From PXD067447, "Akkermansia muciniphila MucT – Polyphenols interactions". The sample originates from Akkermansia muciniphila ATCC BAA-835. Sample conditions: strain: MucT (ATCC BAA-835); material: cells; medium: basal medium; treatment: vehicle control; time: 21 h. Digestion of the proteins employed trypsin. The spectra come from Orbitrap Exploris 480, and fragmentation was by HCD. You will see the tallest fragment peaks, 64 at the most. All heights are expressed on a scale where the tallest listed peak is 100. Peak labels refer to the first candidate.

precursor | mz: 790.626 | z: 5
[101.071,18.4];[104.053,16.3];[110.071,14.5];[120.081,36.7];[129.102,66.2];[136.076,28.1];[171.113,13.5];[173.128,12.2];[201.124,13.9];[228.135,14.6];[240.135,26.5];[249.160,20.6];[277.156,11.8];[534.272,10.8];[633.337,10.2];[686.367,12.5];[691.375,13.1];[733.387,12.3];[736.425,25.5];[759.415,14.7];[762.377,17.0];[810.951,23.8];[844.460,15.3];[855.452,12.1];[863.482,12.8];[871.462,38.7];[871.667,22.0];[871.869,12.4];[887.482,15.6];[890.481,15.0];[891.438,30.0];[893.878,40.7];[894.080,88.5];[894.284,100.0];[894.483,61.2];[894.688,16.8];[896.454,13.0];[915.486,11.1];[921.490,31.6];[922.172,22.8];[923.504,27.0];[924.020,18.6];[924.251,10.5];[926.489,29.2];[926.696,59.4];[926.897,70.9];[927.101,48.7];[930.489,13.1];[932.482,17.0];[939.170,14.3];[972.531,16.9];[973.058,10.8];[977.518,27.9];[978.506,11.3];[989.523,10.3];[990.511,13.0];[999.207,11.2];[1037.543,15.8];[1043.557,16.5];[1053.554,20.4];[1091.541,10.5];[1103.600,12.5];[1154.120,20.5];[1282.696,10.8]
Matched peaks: y5 = 534.27 | y6 = 633.34 | y7 = 762.38 | y8 = 891.44 | y9 = 990.51 | y10 = 1091.54 | y16²⁺ = 887.48 | y18²⁺ = 972.53 | y20²⁺ = 1103.60 | y21²⁺ = 1154.12 | y24²⁺ = 1282.70 | y24³⁺ = 855.45 | y26³⁺ = 921.49 | b10 = 989.52 | y1-H2O = 129.10 | b3-H2O = 240.14 | Imm-M = 104.05 | Imm-F = 120.08
ID: GSLNGASFRVPTPTGSLTDFVAVLKKDVTVEEVNAAMK (prob. 0.90)
Mods: none | Elemental formula: C174H286N46O56S | Monoisotopic mass: 3948.0667 Da | Bonds covered: 13 of 37 | Neutral mass: 3948.094 Da